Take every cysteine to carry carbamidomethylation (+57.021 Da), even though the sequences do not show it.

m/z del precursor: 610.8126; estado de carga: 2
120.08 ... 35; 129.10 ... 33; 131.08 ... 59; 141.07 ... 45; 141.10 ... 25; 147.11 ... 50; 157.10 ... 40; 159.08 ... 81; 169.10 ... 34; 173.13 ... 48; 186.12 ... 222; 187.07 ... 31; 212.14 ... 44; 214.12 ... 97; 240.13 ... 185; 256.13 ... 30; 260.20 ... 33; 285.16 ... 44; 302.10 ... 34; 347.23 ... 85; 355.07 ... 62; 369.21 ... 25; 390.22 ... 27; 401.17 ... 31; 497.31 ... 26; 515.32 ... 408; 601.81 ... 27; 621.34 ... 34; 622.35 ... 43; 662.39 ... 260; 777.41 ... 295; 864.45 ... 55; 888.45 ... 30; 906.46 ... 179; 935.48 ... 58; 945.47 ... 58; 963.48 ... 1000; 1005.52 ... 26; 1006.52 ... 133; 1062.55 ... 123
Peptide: GTVGEDFPASLK
Posterior probability: 99%
PTMs: none | Elemental formula: C54H85N13O19 | Precursor error: +1.8 ppm | Bonds covered: 9 of 11 | Order not shown by the fragments: G1-T2, P8-A9
Assigned peaks: 147.11: y1, 260.20: y2, 347.23: y3, 515.32: y5, 662.39: y6, 777.41: y7, 906.46: y8, 963.48: y9, 1062.55: y10, 159.08: b2, 129.10: y1-H2O, 497.31: y5-H2O, 888.45: y8-H2O, 945.47: y9-H2O, 141.07: b2-H2O, 240.13: b3-H2O, 131.08: a2, 601.81: parent-H2O++, 141.10: int. PA-CO, 157.10: int. VG, 169.10: int. PA, 187.07: int. GE, 256.13: int. PAS, 302.10: int. GED, 369.21: int. PASL, 401.17: int. VGED, 120.08: imm F

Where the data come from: Origin (species): Moorella thermoacetica ATCC 39073. Sample details: strain: ATCC 39073. Enzyme: trypsin. Tandem mass spectra were obtained on Orbitrap Fusion Lumos by means of HCD fragmentation.